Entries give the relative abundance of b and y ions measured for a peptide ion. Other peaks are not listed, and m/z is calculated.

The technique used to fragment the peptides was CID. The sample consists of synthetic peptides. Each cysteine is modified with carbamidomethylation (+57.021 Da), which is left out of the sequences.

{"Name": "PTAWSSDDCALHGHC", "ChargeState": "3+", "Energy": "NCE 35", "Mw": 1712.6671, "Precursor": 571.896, "MZ": [179.0485,199.1077,255.5975,270.1448,312.1396,316.1074,373.1289,427.6734,456.2242,485.1869,510.1878,542.7004,543.2562,586.2164,623.2719,629.7324,630.2882,671.2800,694.3090,699.7908,722.7721,745.3151,758.2906,768.3203,808.8145,854.3396,860.3421,969.3666,1091.4098,1258.4575], "intensity": [10,8,1,6,5,2,8,24,11,18,14,24,27,12,11,29,21,10,7,2,37,9,100,48,21,4,6,3,2,2], "label": ["y1","b2","y4 2+","b3","y5 2+","y2","y3","y7 2+","b4","y8 2+","y4","y9 2+","b5","y10 2+","y5","y11 2+","b6","b12 2+","y6","b13 2+","y12 2+","b7","y13 2+","b14 2+","y14 2+","y7","b8","y8","b10","y11"]}

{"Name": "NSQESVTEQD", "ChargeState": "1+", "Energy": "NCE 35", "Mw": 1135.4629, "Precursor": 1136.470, "MZ": [459.1834,492.1936,546.2155,591.2620,645.2839,678.2941,746.3315,807.3367,875.3741,935.3953,1003.4327,1022.4272], "intensity": [8,8,6,7,43,21,21,18,54,14,100,9], "label": ["b4","y4","b5","y5","b6","y6","b7","y7","b8","y8","b9","y9"]}

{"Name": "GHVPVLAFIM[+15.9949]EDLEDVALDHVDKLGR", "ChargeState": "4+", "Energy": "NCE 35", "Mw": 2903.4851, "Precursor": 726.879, "MZ": [294.1561,294.6768,337.7029,408.2349,411.2371,412.7405,467.7791,470.2540,473.3195,490.2773,526.7960,527.2861,541.2968,562.3146,588.3464,603.3613,605.8181,608.6426,611.8488,657.6544,663.3315,669.3622,674.3984,687.4148,695.3491,733.8835,744.3719,768.0510,784.3949,790.4255,805.7457,811.3983,821.4669,824.4737,838.7685,847.9390,854.0966,871.1194,891.4426,904.1422,910.7984,912.4603,926.9611,934.5509,939.5007,983.5032,985.9780,1042.5200,1116.0543,1151.5729], "intensity": [5,1,2,1,13,2,11,2,2,3,2,6,9,4,3,8,4,2,7,28,9,7,23,3,39,2,25,7,3,8,1,3,30,4,2,34,6,40,3,8,1,50,1,9,1,1,100,30,12,4], "label": ["b3","y5 2+","b7 2+","y11 3+","b8 2+","y7 2+","b9 2+","y8 2+","y4","b5","y9 2+","y14 3+","b10 2+","y10 2+","y5","b6","b11 2+","y16 3+","y11 2+","y17 3+","b12 2+","y12 2+","b7","y6","y18 3+","y13 2+","y19 3+","y20 3+","b14 2+","y14 2+","y21 3+","b22 3+","b8","y7","y22 3+","y15 2+","b23 3+","y23 3+","b16 2+","y24 3+","b25 3+","y16 2+","b17 2+","b9","y8","b18 2+","y17 2+","y18 2+","y19 2+","y20 2+"]}

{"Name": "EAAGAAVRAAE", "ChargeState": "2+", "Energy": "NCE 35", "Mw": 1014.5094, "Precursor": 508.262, "MZ": [148.0604,201.0870,219.0975,272.1241,273.1557,290.1347,329.1456,344.1928,363.6983,372.7036,399.2169,400.1827,408.2221,434.7354,443.7407,446.2358,471.2198,545.3042,570.2882,616.3413,687.3784,726.3893,744.3999,797.4265,815.4370,868.4636,886.4741], "intensity": [6,9,9,9,1,9,6,3,3,8,22,25,24,48,39,59,24,71,19,100,16,12,34,11,21,28,4], "label": ["y1","b2","y2","b3","y5 2+","y3","b4","y7 2+","b8 2+","y8 2+","b9 2+","b5","y9 2+","b10 2+","y10 2+","y4","b6","y5","b7","y6","y7","b8","y8","b9","y9","b10","y10"]}

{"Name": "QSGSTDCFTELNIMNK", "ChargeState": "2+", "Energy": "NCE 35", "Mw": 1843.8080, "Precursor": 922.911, "MZ": [261.1557,360.1514,392.1962,461.1991,481.7524,505.2803,555.2866,576.2260,619.3232,635.3019,732.4073,736.2567,743.3392,786.8553,815.3660,858.8820,861.4499,883.3251,962.4976,984.3727,1109.5659,1113.4153,1226.4994,1269.5966,1340.5424,1384.6235,1453.6263,1485.6713,1572.7032,1584.6669,1629.7247,1698.7098,1716.7567], "intensity": [2,5,63,2,4,32,4,12,100,5,75,5,12,18,11,33,65,19,95,12,51,18,25,66,11,34,20,17,5,6,11,4,2], "label": ["y2","b4","y3","b5","y8 2+","y4","y9 2+","b6","y5","y10 2+","y6","b7","y12 2+","y13 2+","y14 2+","y15 2+","y7","b8","y8","b9","y9","b10","b11","y10","b12","y11","b13","y12","y13","b14","y14","b15","y15"]}

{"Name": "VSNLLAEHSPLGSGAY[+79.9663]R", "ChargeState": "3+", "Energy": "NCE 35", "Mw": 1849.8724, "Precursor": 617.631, "MZ": [187.1077,273.6072,301.1506,317.1233,345.6340,402.1760,414.2347,418.1486,432.7323,450.7024,476.2484,489.1857,494.2184,524.7747,527.3188,546.2072,562.7479,581.3168,598.3559,609.8275,627.2692,633.2392,653.3435,662.7877,681.8542,690.2607,717.3728,719.3298,727.3985,775.8718,803.3447,832.8932,838.8876,864.4574,876.4092,900.3975,951.4894,987.4296,1161.6262,1218.6477], "intensity": [4,2,10,9,10,2,22,13,2,18,5,21,11,17,45,62,17,70,15,39,9,42,58,100,13,72,5,76,4,27,12,96,2,7,17,8,11,2,12,4], "label": ["b2","y4 2+","b3","y5 2+","y6 2+","y7 2+","b4","y2","b8 2+","y8 2+","b9 2+","y3","y9 2+","b10 2+","b5","y4","y10 2+","b11 2+","b6","b12 2+","y11 2+","y5","b13 2+","y12 2+","b14 2+","y6","b15 2+","y13 2+","b7","y14 2+","y7","y15 2+","b16 2+","b8","y16 2+","y8","b9","y9","b11","b12"]}

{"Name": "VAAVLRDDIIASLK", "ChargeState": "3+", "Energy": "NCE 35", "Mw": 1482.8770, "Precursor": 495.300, "MZ": [171.1128,242.1499,341.2183,418.2660,477.2744,515.7982,531.3501,572.3402,621.8745,657.3930,692.9116], "intensity": [5,2,1,2,3,1,3,9,6,100,21], "label": ["b2","b3","b4","y4","b9 2+","y9 2+","y5","y10 2+","y11 2+","y12 2+","y13 2+"]}

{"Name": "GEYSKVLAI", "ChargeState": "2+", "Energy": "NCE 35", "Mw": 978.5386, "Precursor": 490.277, "MZ": [187.0713,203.1390,316.2231,350.1347,389.2107,397.2445,415.2915,424.7292,437.1667,461.7658,543.3865,565.2617,630.4185,664.3301,777.4141,793.4818,848.4512], "intensity": [30,37,9,16,2,44,19,44,11,4,15,13,45,16,76,99,100], "label": ["b2","y2","y3","b3","b7 2+","y7 2+","y4","b8 2+","b4","y8 2+","y5","b5","y6","b6","b7","y7","b8"]}

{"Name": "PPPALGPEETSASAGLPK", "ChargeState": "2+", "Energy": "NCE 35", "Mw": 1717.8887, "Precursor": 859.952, "MZ": [244.1656,357.2496,363.2027,414.2711,476.2867,485.3082,533.3082,572.3402,593.8011,643.3774,678.8539,730.4094,759.4036,762.8989,811.4252,831.4570,888.4462,960.4996,989.4938,1147.5630,1186.5950,1234.5950,1243.6165,1305.6321,1356.7006,1362.6536,1427.7377,1475.7377,1524.7904], "intensity": [4,1,5,2,10,2,4,3,2,1,4,3,4,44,100,7,4,4,3,3,17,1,29,2,6,6,2,27,15], "label": ["y2","y3","b4","y4","b5","y5","b6","y6","y12 2+","y7","y14 2+","y8","b8","y16 2+","y17 2+","y9","b9","y10","b10","b12","y12","b13","y13","b14","y14","b15","y15","b16","y16"]}

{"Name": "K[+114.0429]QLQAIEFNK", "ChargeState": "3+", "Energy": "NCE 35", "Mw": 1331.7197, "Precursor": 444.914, "MZ": [147.1128,242.6475,261.1557,269.1370,306.6768,325.6790,342.1954,361.1976,371.2037,398.7374,408.2242,425.2269,463.2587,481.7689,484.2878,537.2667,545.7982,593.8144,612.3464,650.3508,683.3835,721.3879,796.4676], "intensity": [1,4,7,2,26,27,29,12,5,88,26,40,22,7,6,100,1,6,9,23,34,26,3], "label": ["y1","b3 2+","y2","y4 2+","b4 2+","y5 2+","b5 2+","y6 2+","b2","b6 2+","y3","y7 2+","b7 2+","y8 2+","b3","y4","y9 2+","b9 2+","b4","y5","b5","y6","b6"]}

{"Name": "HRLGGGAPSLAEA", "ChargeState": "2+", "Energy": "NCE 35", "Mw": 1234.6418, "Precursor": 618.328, "MZ": [294.1673,417.2225,464.2728,473.7645,509.2831,521.2943,573.8044,578.3157,587.3035,649.3528,746.4056,833.4377,942.4891,946.5217,1017.5588,1098.5902], "intensity": [4,4,1,19,56,1,100,2,15,20,1,2,4,9,9,2], "label": ["b2","b9 2+","b4","b10 2+","b11 2+","b5","b12 2+","b6","y6","b7","b8","b9","y11","b10","b11","y12"]}

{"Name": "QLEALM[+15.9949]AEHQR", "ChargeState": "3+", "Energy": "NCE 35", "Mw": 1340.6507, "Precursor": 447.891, "MZ": [320.6617,371.1925,394.1794,440.2365,442.2296,450.7214,486.2400,550.7613,569.2791,584.2768,607.3033,640.3162], "intensity": [4,7,14,2,100,1,24,15,1,2,1,2], "label": ["y5 2+","b3","y6 2+","y3","b4","y7 2+","y8 2+","y9 2+","y4","b10 2+","y10 2+","y5"]}

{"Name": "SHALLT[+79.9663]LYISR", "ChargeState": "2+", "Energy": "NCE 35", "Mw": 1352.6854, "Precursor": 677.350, "MZ": [225.0982,262.1510,296.1353,375.2350,409.2194,416.7019,473.2439,522.3035,529.7859,538.2984,565.3045,590.2941,633.8339,651.3824,703.3174,816.4016,832.3964,945.4805,979.4648,1058.5646,1092.5490,1129.6017,1179.5809], "intensity": [41,19,41,33,34,3,2,41,1,55,2,4,18,100,3,12,23,23,17,26,14,53,1], "label": ["b2","y2","b3","y3","b4","y6 2+","y7 2+","b5","y8 2+","y4","y9 2+","b10 2+","y10 2+","y5","b6","b7","y6","y7","b8","y8","b9","y9","b10"]}

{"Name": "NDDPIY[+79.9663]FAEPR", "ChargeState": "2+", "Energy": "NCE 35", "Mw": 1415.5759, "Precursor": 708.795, "MZ": [230.0771,272.1717,310.1635,345.1041,401.2143,442.1569,472.2514,488.2204,536.7468,555.2409,594.2603,619.3198,651.7737,798.2706,862.3495,945.3390,975.4335,1016.3761,1072.4863,1145.4187,1187.5133,1242.4714], "intensity": [11,39,5,17,21,4,11,3,90,10,47,51,8,33,31,8,8,21,100,40,18,3], "label": ["b2","y2","y5 2+","b3","y3","b4","y4","y7 2+","y8 2+","b5","y9 2+","y5","y10 2+","b6","y6","b7","y7","b8","y8","b9","y9","b10"]}